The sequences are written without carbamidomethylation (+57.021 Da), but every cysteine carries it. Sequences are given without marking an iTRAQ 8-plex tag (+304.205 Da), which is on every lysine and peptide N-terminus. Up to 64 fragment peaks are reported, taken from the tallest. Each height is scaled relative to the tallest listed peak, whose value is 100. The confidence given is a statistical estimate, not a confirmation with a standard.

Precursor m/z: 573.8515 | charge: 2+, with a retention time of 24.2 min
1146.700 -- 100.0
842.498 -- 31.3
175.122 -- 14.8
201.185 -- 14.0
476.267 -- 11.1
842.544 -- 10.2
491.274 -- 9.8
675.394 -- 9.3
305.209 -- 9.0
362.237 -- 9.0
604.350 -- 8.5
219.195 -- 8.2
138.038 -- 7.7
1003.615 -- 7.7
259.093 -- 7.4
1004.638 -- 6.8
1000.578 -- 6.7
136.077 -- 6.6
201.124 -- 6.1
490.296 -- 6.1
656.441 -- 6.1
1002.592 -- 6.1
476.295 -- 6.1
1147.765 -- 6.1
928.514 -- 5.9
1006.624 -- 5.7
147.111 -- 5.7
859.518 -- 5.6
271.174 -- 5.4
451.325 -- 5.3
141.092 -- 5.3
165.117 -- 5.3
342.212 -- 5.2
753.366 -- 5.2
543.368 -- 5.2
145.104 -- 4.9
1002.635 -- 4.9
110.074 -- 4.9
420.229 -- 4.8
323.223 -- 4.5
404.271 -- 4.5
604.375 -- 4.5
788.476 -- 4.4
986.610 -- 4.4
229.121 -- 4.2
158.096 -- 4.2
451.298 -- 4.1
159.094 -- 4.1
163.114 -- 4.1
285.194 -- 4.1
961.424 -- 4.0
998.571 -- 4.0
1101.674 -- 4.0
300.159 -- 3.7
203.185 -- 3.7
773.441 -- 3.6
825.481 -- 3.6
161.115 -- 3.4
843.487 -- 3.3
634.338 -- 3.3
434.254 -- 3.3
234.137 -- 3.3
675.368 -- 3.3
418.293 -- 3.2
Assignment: GELAIALR (confidence 99%)
Modifications: only the fixed ones | Molecular formula: C44[13C]7H91N14[15N]O14 | Explained intensity: 39% | Backbone bonds with an ion: 7 of 7 | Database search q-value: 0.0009 | Protein: Proteasome subunit beta (Ahy_A03g012940, A0A445DUK2) | Position in protein: 86-93 | Observed mass: 1145.688 Da
Ions assigned: 175.122: y1, 271.174: y2-NH3, 305.209: whole tag, 342.212: y3-NH3, 362.237: b1, 491.274: b2, 543.368: y5, 604.350: b3, 656.441: y6, 675.394: b4, 788.476: b5, 859.518: b6, 1146.700: precursor

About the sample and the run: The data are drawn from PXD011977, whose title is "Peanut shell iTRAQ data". Species sampled: Arachis hypogaea. The sample: run type: fraction series; material: shell; extract: high-pH reversed-phase peptide fraction; itraq channels: mixed treatment conditions. Proteins were subjected to digestion with trypsin. The measurements were made on TripleTOF 5600.